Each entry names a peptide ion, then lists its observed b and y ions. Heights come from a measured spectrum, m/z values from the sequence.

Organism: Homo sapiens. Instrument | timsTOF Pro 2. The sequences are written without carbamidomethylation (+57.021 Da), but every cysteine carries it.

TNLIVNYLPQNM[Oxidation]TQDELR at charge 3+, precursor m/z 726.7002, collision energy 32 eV
216.098 671 b2
329.182 845 b3
417.246 400 y3
442.266 243 b4
532.273 550 y4
541.334 518 b5
624.288 999 y10 2+
655.377 324 b6
660.331 239 y5
680.830 983 y11 2+
761.379 453 y6
762.362 514 y12 2+
818.441 962 b7
819.383 380 y13 2+
868.917 526 y14 2+
931.525 421 b8
1022.457 320 y8
1150.516 259 y9
1156.636 299 b10
1247.568 376 y10
1360.653 550 y11

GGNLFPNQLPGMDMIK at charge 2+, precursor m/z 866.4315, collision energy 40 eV
342.177 354 b4
489.246 999 b5
506.264 820 y4
637.305 409 y5
694.326 381 y6
791.379 412 y7
828.400 323 b8
904.463 258 y8
941.484 96 b9
1243.617 350 y11

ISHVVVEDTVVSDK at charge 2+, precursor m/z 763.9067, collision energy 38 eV
262.140 553 y2
338.182 999 b3
349.172 879 y3
437.251 930 b4
448.240 657 y4
536.319 785 b5
547.309 189 y5
635.388 173 b6
648.356 289 y6
763.383 302 y7
764.430 85 b7
879.457 226 b8
892.426 393 y8
980.505 292 b9
991.494 245 y9
1079.573 264 b10
1090.563 763 y10
1178.642 138 b11
1189.631 292 y11
1265.674 223 b12
1326.690 502 y12

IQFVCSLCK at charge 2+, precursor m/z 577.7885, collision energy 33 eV
242.150 358 b2
307.143 999 y2
389.218 498 b3
420.228 428 y3
507.260 629 y4
667.290 571 y5
766.359 962 y6
913.427 835 y7
1041.486 358 y8

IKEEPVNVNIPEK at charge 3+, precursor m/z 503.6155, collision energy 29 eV
371.229 378 b3
373.208 999 y3
405.721 730 b7 2+
486.292 525 y4
500.271 496 b4
597.324 845 b5
600.335 666 y5
696.393 468 b6
699.404 343 y6
810.436 435 b7
813.446 579 y7
909.504 205 b8
912.515 349 y8
1023.547 445 b9
1136.631 323 b10

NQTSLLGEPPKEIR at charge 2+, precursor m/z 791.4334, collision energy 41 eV
243.109 913 b2
657.357 999 b6
739.446 601 y6
925.510 451 y8
1238.710 843 y11
1339.758 451 y12

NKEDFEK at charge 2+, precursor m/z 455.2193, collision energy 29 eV
372.188 473 b3
423.224 923 y3
487.215 999 b4
538.251 303 y4
634.283 193 b5
667.293 473 y5
763.326 458 b6
795.388 242 y6

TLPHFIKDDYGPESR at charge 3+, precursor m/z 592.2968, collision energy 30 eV
262.151 773 y2
488.246 747 y4
545.268 458 y5
590.286 547 y10 2+
708.331 573 y6
732.349 899 y12 2+
757.370 410 b13 2+
780.876 710 y13 2+
823.358 289 y7
837.418 999 y14 2+
938.385 694 y8
952.525 973 b8
1066.480 305 y9
1067.552 352 b9
1179.564 468 y10

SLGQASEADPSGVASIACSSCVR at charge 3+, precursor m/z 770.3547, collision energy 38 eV
384.660 363 y6 2+
521.250 776 y4
608.282 999 y5
768.313 566 y6
839.350 650 y7
1039.466 580 y9
1100.485 335 b12
1110.503 901 y10

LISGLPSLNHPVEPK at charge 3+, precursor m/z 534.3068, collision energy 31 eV
314.207 516 b3
510.777 639 y9 2+
559.304 811 y10 2+
565.322 811 b11 2+
569.329 682 y5
581.366 730 b6
679.377 703 b13 2+
687.872 446 y13 2+
706.388 655 y6
744.414 999 y14 2+
820.431 580 y7
933.515 252 y8
1117.600 387 y10

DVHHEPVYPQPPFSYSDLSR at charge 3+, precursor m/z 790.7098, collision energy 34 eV
489.227 312 b8 2+
537.754 223 b9 2+
577.294 133 y5
584.785 999 y10 2+
601.783 284 b10 2+
618.263 273 b5
697.341 561 y12 2+
698.836 228 b12 2+
740.357 180 y6
778.873 484 y13 2+
814.384 135 b7
827.389 137 y7
828.407 216 y14 2+
974.458 180 y8
977.448 170 b8
1071.510 121 y9
1168.563 149 y10
1202.559 198 b10